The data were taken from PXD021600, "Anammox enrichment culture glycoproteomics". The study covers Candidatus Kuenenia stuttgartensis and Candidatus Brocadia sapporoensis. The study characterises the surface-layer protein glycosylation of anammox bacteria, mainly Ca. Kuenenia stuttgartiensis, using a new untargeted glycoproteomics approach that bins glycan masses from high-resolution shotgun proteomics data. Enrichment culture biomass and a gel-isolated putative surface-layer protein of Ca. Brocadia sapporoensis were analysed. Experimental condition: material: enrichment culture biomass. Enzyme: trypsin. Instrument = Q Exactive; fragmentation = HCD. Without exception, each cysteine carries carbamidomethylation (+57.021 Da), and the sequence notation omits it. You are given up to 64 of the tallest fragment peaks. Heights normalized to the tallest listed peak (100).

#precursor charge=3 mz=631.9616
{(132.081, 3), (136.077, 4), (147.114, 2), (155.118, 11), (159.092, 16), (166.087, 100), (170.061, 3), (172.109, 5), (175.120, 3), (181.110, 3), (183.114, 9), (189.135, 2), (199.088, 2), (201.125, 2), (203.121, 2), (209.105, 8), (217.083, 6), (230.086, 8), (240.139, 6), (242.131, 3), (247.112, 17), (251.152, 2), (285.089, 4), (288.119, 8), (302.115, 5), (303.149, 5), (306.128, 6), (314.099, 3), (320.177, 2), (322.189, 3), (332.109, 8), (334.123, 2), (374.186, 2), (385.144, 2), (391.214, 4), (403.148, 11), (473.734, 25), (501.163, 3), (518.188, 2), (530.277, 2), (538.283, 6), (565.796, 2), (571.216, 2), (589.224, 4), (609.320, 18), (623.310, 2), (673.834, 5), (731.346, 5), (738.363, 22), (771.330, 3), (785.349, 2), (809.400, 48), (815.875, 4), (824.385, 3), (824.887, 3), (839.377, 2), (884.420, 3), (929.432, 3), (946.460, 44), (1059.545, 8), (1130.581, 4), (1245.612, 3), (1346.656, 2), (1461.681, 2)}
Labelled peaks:
159.092 imm. W
172.109 y1-NH3
181.110 int. HA-CO
183.114 b2-CH4SO
189.135 y1
209.105 int. HA
217.083 int. DT
247.112 b2
251.152 int. IH
288.119 int. TDA
302.115 int. WD
303.149 y2-NH3
306.128 int. M[Oxidation]W-CO
314.099 int. DTD-H2O
320.177 y2
322.189 int. AIH
332.109 int. DTD
334.123 int. M[Oxidation]W
374.186 y3-NH3
391.214 y3
403.148 int. DTDA
473.734 y8^2
518.188 int. WDTD
530.277 y9^2
538.283 y4
565.796 y10^2
609.320 y5
623.310 y11^2
673.834 y12^2
731.346 y13^2
738.363 y6
771.330 b7-CH4SO
809.400 y7
815.875 y14-NH3^2
824.385 y14^2
824.887 y14^2+i
884.420 b8-CH4SO
929.432 y8-NH3
946.460 y8
1059.545 y9
1130.581 y10
1245.612 y11
1346.656 y12
1461.681 y13
Peptide candidates:
- VM[Oxidation]WDTDAIHAEAFAMR[Methyl] (0.90)
Modifications: oxidation on M2 and methylation on R16
Matched intensity: 68%
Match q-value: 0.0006
Precursor neutral mass: 1892.863 Da